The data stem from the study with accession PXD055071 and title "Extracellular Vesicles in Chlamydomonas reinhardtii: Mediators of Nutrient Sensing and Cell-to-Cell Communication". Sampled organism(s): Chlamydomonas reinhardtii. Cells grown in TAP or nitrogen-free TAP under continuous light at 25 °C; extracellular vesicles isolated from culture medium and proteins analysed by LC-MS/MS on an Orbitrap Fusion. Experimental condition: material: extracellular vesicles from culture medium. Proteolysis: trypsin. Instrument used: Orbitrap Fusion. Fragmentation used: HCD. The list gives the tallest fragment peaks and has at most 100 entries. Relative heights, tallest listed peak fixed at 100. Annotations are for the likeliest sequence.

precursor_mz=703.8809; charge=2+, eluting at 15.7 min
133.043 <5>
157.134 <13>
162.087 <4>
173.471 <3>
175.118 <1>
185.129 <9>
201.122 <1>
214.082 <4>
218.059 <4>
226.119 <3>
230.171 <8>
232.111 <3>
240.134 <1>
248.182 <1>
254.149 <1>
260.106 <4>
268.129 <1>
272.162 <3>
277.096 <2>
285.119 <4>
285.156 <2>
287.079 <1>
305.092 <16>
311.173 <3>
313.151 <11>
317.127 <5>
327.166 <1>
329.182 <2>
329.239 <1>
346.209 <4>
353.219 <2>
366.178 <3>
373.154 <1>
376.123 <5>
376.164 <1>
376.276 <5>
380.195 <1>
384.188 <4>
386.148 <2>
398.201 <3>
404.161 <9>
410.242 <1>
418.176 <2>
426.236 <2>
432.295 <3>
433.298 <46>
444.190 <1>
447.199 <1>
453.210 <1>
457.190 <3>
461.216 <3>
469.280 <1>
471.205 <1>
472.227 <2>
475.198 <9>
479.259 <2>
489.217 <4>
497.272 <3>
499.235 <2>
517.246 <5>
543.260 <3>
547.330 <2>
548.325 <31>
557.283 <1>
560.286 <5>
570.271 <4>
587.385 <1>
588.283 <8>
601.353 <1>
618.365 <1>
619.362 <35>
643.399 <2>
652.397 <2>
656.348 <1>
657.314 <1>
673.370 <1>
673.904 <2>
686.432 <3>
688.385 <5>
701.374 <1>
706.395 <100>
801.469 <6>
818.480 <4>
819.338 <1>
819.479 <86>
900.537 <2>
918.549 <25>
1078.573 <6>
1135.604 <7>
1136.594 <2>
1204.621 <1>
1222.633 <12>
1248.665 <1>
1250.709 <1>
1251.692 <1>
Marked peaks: [(376.276, "y1 +K[TMT6plex]"), (433.298, "y2 +G"), (548.325, "y3 +D"), (619.362, "y4 +A"), (706.395, "y5 +S"), (819.479, "y6 +L"), (410.242, "y6(2+)"), (918.549, "y7 +V"), (1078.573, "y8 +C[Carbamidomethyl]"), (1135.604, "y9 +G"), (1222.633, "y10 +S"), (185.129, "b2 +AI"), (272.162, "b3 +S"), (329.182, "b4 +G"), (489.217, "b5 +C[Carbamidomethyl]"), (588.283, "b6 +V"), (701.374, "b7 +L"), (601.353, "y4-H2O"), (688.385, "y5-H2O"), (801.469, "y6-H2O"), (900.537, "y7-H2O"), (1204.621, "y10-H2O"), (254.149, "b3-H2O"), (311.173, "b4-H2O"), (471.205, "b5-H2O"), (570.271, "b6-H2O"), (157.134, "a2"), (461.216, "a5"), (560.286, "a6"), (673.370, "a7"), (201.122, "internal IS"), (218.059, "internal GC[Carbamidomethyl]"), (232.111, "internal C[Carbamidomethyl]V-CO"), (260.106, "internal C[Carbamidomethyl]V"), (287.079, "internal SGC[Carbamidomethyl]-H2O"), (305.092, "internal SGC[Carbamidomethyl]"), (317.127, "internal GC[Carbamidomethyl]V"), (404.161, "internal SGC[Carbamidomethyl]V"), (418.176, "internal ISGC[Carbamidomethyl]"), (133.043, "C(cam) immonium"), (230.171, "tag ion")]
Proposed peptide: AISGC[Carbamidomethyl]VLSADGK[TMT6plex], probability 0.99
Modified residues: carbamidomethylation on C5 and a TMT 6/10/11-plex tag on K12
Chemical formula: C56[13C]4H104N15[15N]O20S
Calculated mass: 1405.7438 Da
Error: +2.4 ppm
Backbone bonds with an ion: 10 of 11
Order taken from the database: A1-I2